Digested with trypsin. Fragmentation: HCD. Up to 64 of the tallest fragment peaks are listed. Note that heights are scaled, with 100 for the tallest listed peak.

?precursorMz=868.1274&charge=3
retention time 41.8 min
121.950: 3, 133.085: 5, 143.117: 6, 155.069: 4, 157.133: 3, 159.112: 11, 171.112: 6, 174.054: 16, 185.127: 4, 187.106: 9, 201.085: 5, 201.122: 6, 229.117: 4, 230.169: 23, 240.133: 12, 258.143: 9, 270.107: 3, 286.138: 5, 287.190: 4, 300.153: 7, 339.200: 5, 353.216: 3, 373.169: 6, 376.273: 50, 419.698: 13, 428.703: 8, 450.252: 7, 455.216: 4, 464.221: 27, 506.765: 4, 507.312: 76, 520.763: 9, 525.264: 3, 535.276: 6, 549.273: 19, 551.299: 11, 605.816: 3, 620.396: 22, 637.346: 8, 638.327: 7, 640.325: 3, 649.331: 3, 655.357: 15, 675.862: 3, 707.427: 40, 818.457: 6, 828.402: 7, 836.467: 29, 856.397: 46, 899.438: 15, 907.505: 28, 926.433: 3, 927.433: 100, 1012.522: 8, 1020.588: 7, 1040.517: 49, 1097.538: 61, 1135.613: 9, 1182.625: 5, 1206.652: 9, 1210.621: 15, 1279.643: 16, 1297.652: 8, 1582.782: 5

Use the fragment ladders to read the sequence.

For the precursor at m/z 868.1274 in charge state 3+, the neutral mass is 2601.360 Da.

Start at 19.018 (water plus a proton) and follow the y series from the C-terminus:
y1 376.273: +357.255 = K(+229.16)
y2 507.312: +131.039 = M
y3 620.396: +113.084 = L/I
y4 707.427: +87.031 = S
y5 836.467: +129.040 = E
y6 907.505: +71.038 = A
y7 1020.588: +113.083 = L/I
y8 1135.613: +115.025 = D
y9 1206.652: +71.039 = A
From the final y ion to the whole peptide (MH+): 1395.72 = residues not identified by this step

Starting from a proton (1.007), the b series reads from the N-terminus:
b1 287.190: +286.183 = G with the terminal +229.16
b2 450.252: +163.062 = Y
b3 551.299: +101.047 = T
b4 638.327: +87.028 = S
b ion 856.397: +218.070 = possibly A + M(+15.99), or M + S (order not shown)
b ion 927.433: +71.036 = A
b ion 1040.517: +113.084 = L/I
b ion 1097.538: +57.021 = G
b ion 1210.621: +113.083 = L/I
b ion 1297.652: +87.031 = S
b ion 1582.782: +285.130 = possibly E + R, or V + W (order not shown)

Given the precursor mass, the b ion at 1297.652 and the y ion at 1206.652 break bonds that are 99.07 apart: V

Partial sequence: (tmt)-GYTS[218.070]ALGLSVADLAESLMK(tmt). L = Leu or Ile.

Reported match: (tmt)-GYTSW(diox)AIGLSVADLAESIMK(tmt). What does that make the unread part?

The gap of 218.070 is W(diox), calculated 218.069.
Calculated mass 2601.377 Da; observed 2601.360 Da.

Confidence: 90%
Ions assigned: internal IG-CO at 143.117 | internal AI-CO at 157.133 | internal SV-CO at 159.112 | internal IG at 171.112 | internal AI at 185.127 | internal SV at 187.106 | internal AE at 201.085 | internal LS at 201.122 | internal DL at 229.117 | tag ion at 230.169 | internal GLS-H2O at 240.133 | internal GLS at 258.143 | internal VAD at 286.138 | b1 at 287.190 | internal ADL at 300.153 | internal SVAD at 373.169 | y1 at 376.273 | b2 at 450.252 | y2 at 507.312 | b3 at 551.299 | y3 at 620.396 | b4 at 638.327 | y4 at 707.427 | y5-H2O at 818.457 | a5 at 828.402 | y5 at 836.467 | b5 at 856.397 | a6 at 899.438 | y6 at 907.505 | b6 at 927.433 | a7 at 1012.522 | y7 at 1020.588 | b7 at 1040.517 | b8 at 1097.538 | y8 at 1135.613 | a9 at 1182.625 | y9 at 1206.652 | b9 at 1210.621 | b10-H2O at 1279.643 | b10 at 1297.652 | b13 at 1582.782